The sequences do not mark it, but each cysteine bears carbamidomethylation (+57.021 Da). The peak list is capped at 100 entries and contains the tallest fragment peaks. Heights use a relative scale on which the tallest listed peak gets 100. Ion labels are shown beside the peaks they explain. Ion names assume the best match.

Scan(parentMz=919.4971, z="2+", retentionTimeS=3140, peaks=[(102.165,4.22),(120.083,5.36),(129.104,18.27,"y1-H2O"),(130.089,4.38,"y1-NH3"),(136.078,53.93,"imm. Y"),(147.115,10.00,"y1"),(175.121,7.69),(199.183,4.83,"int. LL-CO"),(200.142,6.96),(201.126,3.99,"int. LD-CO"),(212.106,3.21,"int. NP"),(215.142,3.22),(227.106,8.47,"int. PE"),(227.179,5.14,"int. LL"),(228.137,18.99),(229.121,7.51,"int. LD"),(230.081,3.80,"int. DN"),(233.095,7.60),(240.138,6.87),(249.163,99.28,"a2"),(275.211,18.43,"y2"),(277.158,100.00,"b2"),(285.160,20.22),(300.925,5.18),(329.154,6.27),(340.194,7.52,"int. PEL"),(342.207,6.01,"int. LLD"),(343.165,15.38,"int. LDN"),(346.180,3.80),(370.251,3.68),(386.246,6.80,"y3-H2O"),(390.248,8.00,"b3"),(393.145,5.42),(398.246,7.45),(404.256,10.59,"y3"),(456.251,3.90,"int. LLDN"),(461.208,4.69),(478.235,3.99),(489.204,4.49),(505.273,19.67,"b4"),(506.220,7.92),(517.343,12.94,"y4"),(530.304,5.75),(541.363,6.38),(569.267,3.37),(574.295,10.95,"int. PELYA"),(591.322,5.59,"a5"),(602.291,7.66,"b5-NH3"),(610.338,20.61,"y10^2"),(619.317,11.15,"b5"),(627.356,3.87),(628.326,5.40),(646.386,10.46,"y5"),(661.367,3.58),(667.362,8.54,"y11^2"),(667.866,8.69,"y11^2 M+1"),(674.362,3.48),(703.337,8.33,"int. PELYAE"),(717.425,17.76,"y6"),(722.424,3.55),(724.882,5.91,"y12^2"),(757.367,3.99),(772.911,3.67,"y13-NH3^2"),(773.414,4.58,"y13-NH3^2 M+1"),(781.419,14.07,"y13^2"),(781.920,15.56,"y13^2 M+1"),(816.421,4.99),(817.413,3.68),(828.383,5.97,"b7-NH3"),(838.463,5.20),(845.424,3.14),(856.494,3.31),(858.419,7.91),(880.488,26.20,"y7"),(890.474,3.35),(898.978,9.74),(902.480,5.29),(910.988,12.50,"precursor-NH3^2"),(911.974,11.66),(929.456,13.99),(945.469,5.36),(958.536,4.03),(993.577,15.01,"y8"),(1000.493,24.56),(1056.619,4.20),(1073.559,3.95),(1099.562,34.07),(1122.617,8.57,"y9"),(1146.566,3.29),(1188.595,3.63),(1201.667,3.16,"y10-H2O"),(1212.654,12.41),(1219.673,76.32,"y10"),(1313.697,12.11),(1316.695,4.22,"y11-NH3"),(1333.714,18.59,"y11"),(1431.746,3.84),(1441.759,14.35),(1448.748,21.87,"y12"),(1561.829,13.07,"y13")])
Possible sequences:
- YLLDNPELYAEIEKK - 0.99
Modified residues: none; Mass error: +15.6 ppm; Intensity explained: 68%; Backbone bonds with an ion: 13 of 14; Source protein: Protein RecA (recA, A0AAW9JZW8); Measured neutral mass: 1836.980 Da

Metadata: The proteins had been digested by trypsin. Tandem mass spectra were obtained on Q Exactive HF-X by means of HCD fragmentation.